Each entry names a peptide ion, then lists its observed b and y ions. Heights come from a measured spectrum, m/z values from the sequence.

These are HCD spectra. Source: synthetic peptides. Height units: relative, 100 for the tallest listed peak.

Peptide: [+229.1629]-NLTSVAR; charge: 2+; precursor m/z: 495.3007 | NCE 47
175.119 100 y1
246.156 11 y2
344.213 52 b1
345.224 7 y3
432.257 10 y4
457.297 27 b2
533.304 10 y5
558.345 28 b3
645.377 47 b4
646.388 17 y6

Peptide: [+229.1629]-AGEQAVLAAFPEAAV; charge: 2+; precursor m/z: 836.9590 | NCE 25
189.123 1 y2
486.256 80 y5
615.330 1 b4
633.324 20 y6
686.367 4 b5
704.361 2 y7
775.398 2 y8
785.435 18 b6
888.483 1 y9
898.520 15 b7
969.557 22 b8
1040.594 58 b9
1186.647 3 y12
1187.662 100 b10
1413.758 2 b12

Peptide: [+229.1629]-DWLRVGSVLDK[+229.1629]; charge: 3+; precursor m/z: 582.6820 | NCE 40
345.197 50 b1
376.276 100 y1
400.734 25 b4(2+)
450.269 3 b5(2+)
478.779 4 b6(2+)
491.303 57 y2
522.295 9 b7(2+)
531.276 37 b2
551.843 5 y8(2+)
571.830 11 b8(2+)
604.387 56 y3
608.385 5 y9(2+)
628.372 13 b9(2+)
644.361 28 b3
685.885 55 b10(2+)
701.424 52 y10(2+)
703.455 15 y4
790.487 11 y5
800.462 3 b4
847.509 28 y6
946.577 18 y7
956.552 2 b6
1043.583 4 b7
1142.652 7 b8
1255.736 3 b9
1370.763 5 b10

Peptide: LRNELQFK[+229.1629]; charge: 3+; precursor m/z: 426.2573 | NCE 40
257.143 4 b4(2+)
270.192 15 b2
376.276 97 y1
384.235 27 b3
447.268 2 y5(2+)
513.278 100 b4
523.344 64 y2
626.362 18 b5
651.403 7 y3
754.421 6 b6

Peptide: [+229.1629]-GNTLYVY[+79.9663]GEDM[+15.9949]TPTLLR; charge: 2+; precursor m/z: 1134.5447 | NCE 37
175.119 63 y1
287.192 24 b1
288.203 14 y2
401.235 40 b2
401.287 14 y3
502.282 78 b3
599.388 100 y5
615.366 100 b4
700.435 20 y6
778.430 93 b5
847.471 15 y7
877.498 60 b6
962.498 4 y8
1120.528 15 b7
1148.562 3 y10
1177.549 7 b8
1306.592 8 b9
1421.619 20 b10

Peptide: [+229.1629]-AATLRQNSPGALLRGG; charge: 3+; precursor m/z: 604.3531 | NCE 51
133.061 7 y2
145.085 4 y3(2+)
289.162 18 y3
301.207 63 b1
370.724 2 y8(2+)
371.742 10 b5(2+)
372.244 76 b2
402.246 14 y4
435.772 2 b6(2+)
473.292 100 b3
492.793 11 b7(2+)
515.330 9 y5
536.309 15 b8(2+)
584.835 6 b9(2+)
586.367 38 y6
613.346 41 b10(2+)
643.389 26 y7
648.865 12 b11(2+)
705.407 2 b12(2+)
740.441 36 y8
742.477 7 b5
827.473 12 y9
941.516 9 y10
1069.575 10 y11
1225.676 6 y12

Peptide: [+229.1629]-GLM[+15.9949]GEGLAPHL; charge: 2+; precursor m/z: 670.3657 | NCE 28
269.161 22 y2
366.214 100 y3
400.276 2 b2
437.251 10 y4
550.335 1 y5
604.333 4 b4
604.818 50 b10(2+)
607.356 5 y6
733.375 6 b5
790.397 9 b6
903.481 22 b7
974.518 81 b8
1071.571 2 b9

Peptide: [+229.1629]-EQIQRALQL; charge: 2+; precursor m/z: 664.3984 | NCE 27
260.160 14 y2
359.213 27 b1
373.245 3 y3
442.761 22 b5(2+)
478.280 9 b6(2+)
487.271 10 b2
534.822 23 b7(2+)
598.851 100 b8(2+)
600.355 14 b3
728.414 14 b4
841.525 5 y7
969.584 12 y8

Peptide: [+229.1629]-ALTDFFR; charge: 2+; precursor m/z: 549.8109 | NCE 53
175.119 100 y1
301.207 71 b1
322.187 11 y2
414.291 33 b2
469.256 37 y3
515.339 17 b3
584.283 3 y4
630.366 71 b4
798.414 3 y6
924.503 2 b6

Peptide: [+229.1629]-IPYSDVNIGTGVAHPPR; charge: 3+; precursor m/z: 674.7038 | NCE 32
175.119 21 y1
253.645 5 y4(2+)
272.172 8 y2
289.164 4 y5(2+)
338.698 2 y6(2+)
343.254 45 b1
367.209 6 y7(2+)
369.224 77 y3
417.733 7 y8(2+)
446.243 11 y9(2+)
502.785 5 y10(2+)
506.283 20 y4
559.807 3 y11(2+)
577.320 26 y5
603.370 17 b3
676.389 14 y6
690.402 17 b4
733.410 35 y7
805.429 100 b5
827.444 5 b14(2+)
834.458 26 y8
840.429 7 y16(2+)
891.480 100 y9
904.498 29 b6
924.496 9 b16(2+)
1004.564 14 y10
1018.541 62 b7
1118.607 12 y11
1131.625 7 b8
1188.646 4 b9
1346.715 3 b11
1516.821 4 b13

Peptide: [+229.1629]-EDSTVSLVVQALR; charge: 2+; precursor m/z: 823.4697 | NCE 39
175.119 69 y1
359.213 29 b1
474.240 100 b2
487.299 14 y4
561.272 15 b3
586.367 12 y5
662.319 35 b4
685.436 10 y6
761.388 43 b5
798.520 13 y7
848.420 41 b6
885.552 28 y8
961.504 44 b7
984.620 22 y9
1060.572 52 b8
1085.668 17 y10
1159.641 22 b9
1172.700 70 y11
1287.727 39 y12

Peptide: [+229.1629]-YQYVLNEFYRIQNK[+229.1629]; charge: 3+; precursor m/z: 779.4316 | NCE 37
309.692 4 y3(2+)
366.234 8 y4(2+)
376.276 85 y1
393.234 86 b1
444.285 6 y5(2+)
490.319 58 y2
521.292 85 b2
525.817 4 y6(2+)
599.351 85 y7(2+)
618.377 81 y3
663.872 11 y8(2+)
684.355 85 b3
720.893 22 y9(2+)
731.461 75 y4
777.435 44 y10(2+)
783.424 100 b4
803.417 32 b10(2+)
826.970 41 y11(2+)
887.562 7 y5
896.508 71 b5
908.501 58 y12(2+)
923.988 11 b12(2+)
972.531 87 y13(2+)
981.010 14 b13(2+)
1010.551 39 b6
1050.626 12 y6
1139.593 71 b7
1197.694 14 y7
1286.662 28 b8
1326.737 9 y8
1440.780 15 y9
1553.864 20 y10
1652.932 8 y11